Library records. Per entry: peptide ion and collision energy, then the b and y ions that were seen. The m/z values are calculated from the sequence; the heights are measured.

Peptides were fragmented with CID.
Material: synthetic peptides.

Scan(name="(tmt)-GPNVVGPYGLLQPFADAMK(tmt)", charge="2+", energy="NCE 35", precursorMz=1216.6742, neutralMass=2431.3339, peaks=[(1008.539, 1.00, "y7"), (1424.810, 0.71, "b12"), (578.353, 0.57, "y3"), (696.424, 0.50, "b5"), (1736.924, 0.50, "y14"), (597.356, 0.43, "b4"), (1296.751, 0.29, "b11"), (753.446, 0.27, "b6"), (1854.995, 0.27, "b16"), (1183.667, 0.26, "b10"), (1419.787, 0.19, "y11"), (498.287, 0.18, "b3"), (1679.903, 0.17, "y13"), (1013.562, 0.14, "b8"), (1136.597, 0.14, "y8"), (1249.681, 0.14, "y9"), (1835.993, 0.13, "y15"), (376.276, 0.12, "y1"), (693.380, 0.11, "y4"), (764.417, 0.09, "y5"), (1070.583, 0.09, "b9"), (1362.765, 0.09, "y10"), (1739.968, 0.07, "b15"), (911.486, 0.06, "y6"), (1668.931, 0.05, "b14"), (507.316, 0.03, "y2"), (710.397, 0.03, "y11^2"), (1073.582, 0.03, "y18^2"), (1582.850, 0.02, "y12"), (1926.032, 0.02, "b17"), (840.455, 0.01, "y13^2"), (1935.061, 0.01, "y16")])

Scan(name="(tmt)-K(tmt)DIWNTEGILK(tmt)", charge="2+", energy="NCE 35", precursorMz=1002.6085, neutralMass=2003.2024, peaks=[(702.455, 1.00, "b2"), (1302.762, 0.49, "y9"), (659.465, 0.44, "y4"), (376.276, 0.32, "y1"), (489.360, 0.29, "y2"), (1345.752, 0.28, "b7"), (701.890, 0.26, "b8^2"), (1189.678, 0.26, "y8"), (815.539, 0.25, "b3"), (1515.857, 0.22, "b9"), (1628.941, 0.21, "b10"), (1115.661, 0.18, "b5"), (587.428, 0.17, "b1"), (673.379, 0.17, "b7^2"), (889.556, 0.17, "y6"), (1417.789, 0.17, "y10"), (758.432, 0.16, "b9^2"), (788.508, 0.11, "y5"), (1402.773, 0.10, "b8"), (814.974, 0.09, "b10^2"), (1216.709, 0.06, "b6"), (558.334, 0.04, "b5^2"), (602.444, 0.04, "y3"), (608.858, 0.02, "b6^2")])

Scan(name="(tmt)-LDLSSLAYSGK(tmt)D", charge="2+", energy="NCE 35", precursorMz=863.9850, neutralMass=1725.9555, peaks=[(458.281, 1.00, "b2"), (797.466, 0.91, "b11^2"), (798.419, 0.73, "y5"), (1269.689, 0.49, "y10"), (929.551, 0.48, "b7"), (635.356, 0.45, "y4"), (1156.605, 0.37, "y9"), (745.429, 0.31, "b5"), (1069.573, 0.28, "y8"), (571.365, 0.25, "b3"), (658.397, 0.24, "b4"), (869.457, 0.24, "y6"), (1092.614, 0.23, "b8"), (548.324, 0.21, "y3"), (982.541, 0.20, "y7"), (1384.716, 0.20, "y11"), (343.254, 0.15, "b1"), (1179.646, 0.09, "b9"), (491.303, 0.06, "y2"), (1236.667, 0.03, "b10")])

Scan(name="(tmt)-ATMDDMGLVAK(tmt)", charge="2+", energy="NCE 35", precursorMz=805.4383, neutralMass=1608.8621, peaks=[(763.349, 1.00, "b5"), (847.527, 0.85, "y6"), (648.322, 0.72, "b4"), (962.554, 0.64, "y7"), (1163.564, 0.39, "b9"), (447.313, 0.38, "y2"), (1064.495, 0.34, "b8"), (376.276, 0.31, "y1"), (546.381, 0.25, "y3"), (716.487, 0.23, "y5"), (1234.601, 0.23, "b10"), (1309.669, 0.17, "y10"), (951.411, 0.16, "b7"), (894.390, 0.15, "b6"), (1077.581, 0.14, "y8"), (1208.622, 0.11, "y9"), (301.207, 0.10, "b1"), (402.255, 0.09, "b2"), (533.295, 0.08, "b3"), (659.465, 0.08, "y4"), (539.294, 0.07, "y8^2"), (604.814, 0.02, "y9^2")])

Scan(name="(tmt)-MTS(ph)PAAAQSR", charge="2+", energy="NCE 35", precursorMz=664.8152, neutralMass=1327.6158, peaks=[(700.374, 1.00, "y7"), (532.284, 0.27, "y5"), (461.247, 0.12, "y4"), (868.384, 0.08, "b6"), (361.211, 0.07, "b1"), (797.347, 0.06, "b5"), (462.258, 0.05, "b2"), (629.257, 0.04, "b3"), (390.210, 0.03, "y3"), (603.321, 0.03, "y6"), (939.421, 0.03, "b7"), (968.420, 0.03, "y9"), (262.151, 0.02, "y2"), (726.310, 0.02, "b4"), (1067.479, 0.02, "b8"), (484.714, 0.01, "y9^2"), (867.372, 0.01, "y8"), (1154.511, 0.01, "b9")])

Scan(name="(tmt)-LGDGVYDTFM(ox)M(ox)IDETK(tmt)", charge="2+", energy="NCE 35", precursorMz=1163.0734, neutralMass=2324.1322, peaks=[(515.303, 1.00, "b3"), (949.483, 0.96, "b7"), (606.366, 0.44, "y3"), (1376.664, 0.34, "y9"), (1810.844, 0.28, "y13"), (834.477, 0.20, "y5"), (671.393, 0.18, "b5"), (477.323, 0.16, "y2"), (721.393, 0.16, "y4"), (1719.781, 0.16, "b13"), (376.276, 0.11, "y1"), (1491.691, 0.11, "y10"), (1197.599, 0.09, "b9"), (1654.754, 0.08, "y11"), (572.324, 0.07, "b4"), (981.512, 0.07, "y6"), (1848.823, 0.06, "b14"), (400.276, 0.05, "b2"), (1050.531, 0.05, "b8"), (343.254, 0.04, "b1"), (877.415, 0.04, "y12^2"), (905.926, 0.04, "y13^2"), (1128.548, 0.04, "y7"), (1344.634, 0.04, "b10"), (1604.754, 0.04, "b12"), (1949.871, 0.04, "b15"), (827.881, 0.03, "y11^2"), (1275.616, 0.03, "y8"), (688.836, 0.02, "y9^2"), (963.439, 0.02, "y14^2"), (991.950, 0.02, "y15^2"), (1982.892, 0.02, "y15")])

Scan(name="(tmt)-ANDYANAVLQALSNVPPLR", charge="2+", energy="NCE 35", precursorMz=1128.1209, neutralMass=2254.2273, peaks=[(1725.965, 1.00, "y16"), (530.277, 0.85, "b3"), (1773.933, 0.57, "b15"), (482.309, 0.56, "y4"), (1048.526, 0.53, "b8"), (1207.716, 0.52, "y11"), (949.458, 0.39, "b7"), (966.573, 0.33, "y9"), (1094.632, 0.31, "y10"), (878.421, 0.29, "b6"), (1289.669, 0.28, "b10"), (1161.610, 0.27, "b9"), (1306.784, 0.27, "y12"), (1491.864, 0.27, "y14"), (782.452, 0.26, "y7"), (1562.901, 0.23, "y15"), (1473.790, 0.22, "b12"), (764.378, 0.21, "b5"), (1360.706, 0.20, "b11"), (895.536, 0.19, "y8"), (1377.821, 0.19, "y13"), (693.341, 0.18, "b4"), (1674.865, 0.11, "b14"), (1955.035, 0.10, "y18"), (581.377, 0.08, "y5"), (1840.992, 0.08, "y17"), (415.250, 0.07, "b2"), (695.420, 0.07, "y6"), (920.999, 0.06, "y17^2"), (1560.822, 0.06, "b13"), (385.256, 0.03, "y3"), (978.021, 0.02, "y18^2")])

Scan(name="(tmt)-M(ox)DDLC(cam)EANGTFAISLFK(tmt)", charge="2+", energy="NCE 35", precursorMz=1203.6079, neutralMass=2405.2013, peaks=[(723.460, 1.00, "y4"), (1799.956, 0.56, "y14"), (1194.497, 0.48, "b8"), (1683.756, 0.46, "b13"), (523.344, 0.42, "y2"), (1326.762, 0.42, "y10"), (907.581, 0.37, "y6"), (1397.799, 0.33, "y11"), (836.544, 0.32, "y5"), (607.260, 0.31, "b3"), (1054.650, 0.31, "y7"), (1080.454, 0.28, "b7"), (376.276, 0.25, "y1"), (1155.698, 0.20, "y8"), (1526.842, 0.20, "y12"), (1686.872, 0.20, "y13"), (1009.417, 0.19, "b6"), (1914.983, 0.19, "y15"), (492.233, 0.17, "b2"), (636.428, 0.17, "y3"), (1352.566, 0.17, "b10"), (1570.672, 0.15, "b12"), (720.344, 0.12, "b4"), (1212.719, 0.12, "y9"), (1499.634, 0.11, "b11"), (880.374, 0.09, "b5"), (377.206, 0.07, "b1"), (843.940, 0.06, "y13^2"), (1251.518, 0.06, "b9"), (1770.788, 0.06, "b14"), (1883.872, 0.05, "b15"), (663.885, 0.04, "y10^2"), (900.482, 0.02, "y14^2"), (957.995, 0.02, "y15^2")])

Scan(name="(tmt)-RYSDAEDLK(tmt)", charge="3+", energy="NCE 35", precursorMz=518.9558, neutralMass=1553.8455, peaks=[(376.276, 1.00, "y1"), (386.271, 0.47, "b1"), (533.754, 0.39, "b7^2"), (489.360, 0.36, "y2"), (804.466, 0.27, "y5"), (476.240, 0.13, "b6^2"), (604.387, 0.07, "y3"), (590.296, 0.05, "b8^2"), (376.200, 0.03, "b4^2"), (318.687, 0.02, "b3^2"), (411.719, 0.02, "b5^2"), (549.335, 0.02, "b2"), (751.394, 0.02, "b4"), (1066.500, 0.02, "b7"), (275.171, 0.01, "b2^2")])

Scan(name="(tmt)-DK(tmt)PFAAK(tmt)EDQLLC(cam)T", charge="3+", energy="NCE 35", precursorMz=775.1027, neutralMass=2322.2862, peaks=[(1022.606, 1.00, "b12^2"), (966.064, 0.76, "b11^2"), (845.493, 0.63, "b9^2"), (909.522, 0.28, "b10^2"), (990.055, 0.23, "y13^2"), (723.458, 0.17, "b7^2"), (345.197, 0.11, "b1"), (787.979, 0.11, "b8^2"), (473.792, 0.07, "b4^2"), (509.310, 0.07, "b5^2"), (280.096, 0.06, "y2"), (351.731, 0.04, "b2^2"), (544.829, 0.04, "b6^2"), (634.323, 0.04, "y5"), (702.455, 0.04, "b2"), (762.900, 0.03, "y11^2"), (1088.651, 0.03, "b6"), (1102.621, 0.03, "b13^2"), (1235.650, 0.03, "y8"), (1621.846, 0.03, "y12"), (393.180, 0.01, "y3"), (749.350, 0.01, "y6"), (811.427, 0.01, "y12^2"), (878.392, 0.01, "y7"), (946.576, 0.01, "b4"), (1017.613, 0.01, "b5")])